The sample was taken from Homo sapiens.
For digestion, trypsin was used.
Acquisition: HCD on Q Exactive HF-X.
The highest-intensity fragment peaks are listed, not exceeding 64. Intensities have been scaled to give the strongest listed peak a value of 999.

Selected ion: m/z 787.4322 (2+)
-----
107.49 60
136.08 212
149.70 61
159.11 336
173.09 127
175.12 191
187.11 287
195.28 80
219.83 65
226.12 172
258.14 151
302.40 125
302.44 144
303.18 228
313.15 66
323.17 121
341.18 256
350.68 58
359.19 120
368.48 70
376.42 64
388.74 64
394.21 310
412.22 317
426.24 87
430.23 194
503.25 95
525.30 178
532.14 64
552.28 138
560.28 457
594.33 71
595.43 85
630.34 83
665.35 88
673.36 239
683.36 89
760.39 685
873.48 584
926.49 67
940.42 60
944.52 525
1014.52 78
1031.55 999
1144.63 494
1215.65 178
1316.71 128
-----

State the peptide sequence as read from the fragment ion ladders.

The neutral mass calculated from the precursor m/z 787.4322 and charge 2+ is 1572.850 Da.

Here is the y series, read from the C-terminus and starting from water plus a proton (19.018):
y1 175.12: +156.10 = R
y2 303.18: +128.06 = Q
y4 503.25: +200.07 = a gap, perhaps A + E
y5 560.28: +57.03 = G
y6 673.36: +113.08 = L/I
y7 760.39: +87.03 = S
y8 873.48: +113.09 = L/I
y9 944.52: +71.04 = A
y10 1031.55: +87.03 = S
y11 1144.63: +113.08 = L/I
y12 1215.65: +71.02 = A
y13 1316.71: +101.06 = T
Intact peptide (MH+) less the final y ion: 257.15 = a gap, perhaps E + K, or R + T

Take a proton (1.007) as the start and read the b series from the N-terminus:
b2 187.11: +186.10 = a gap, perhaps S + V
b3 258.14: +71.03 = A
b4 359.19: +101.05 = T
b5 430.23: +71.04 = A
b7 630.34: +200.11 = a gap, perhaps L/I + S, or T + V

Combined: [186.10]ATALSALSLG[200.07]QR. These steps give only the mass of each gap. Each L may be isoleucine.

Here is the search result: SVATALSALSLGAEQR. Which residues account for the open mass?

SV weighs 186.100, for the gap of 186.10.
AE weighs 200.080, for the gap of 200.07.
Peptide mass: 1572.847 Da (calculated).

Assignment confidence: 99%
Identified fragments:
- y1+, 175.12
- y2+, 303.18
- y4+, 503.25
- y5+, 560.28
- y6+, 673.36
- y7+, 760.39
- y8+, 873.48
- y9+, 944.52
- y10+, 1031.55
- y11+, 1144.63
- y12+, 1215.65
- y13+, 1316.71
- b2+, 187.11
- b3+, 258.14
- b4+, 359.19
- b5+, 430.23
- b7+, 630.34
- y9-H2O+, 926.49
- y10-NH3+, 1014.52
- b4-H2O+, 341.18
- b5-H2O+, 412.22
- b6-H2O+, 525.30
- b8-H2O+, 683.36
- a2+, 159.11
- int. AT, 173.09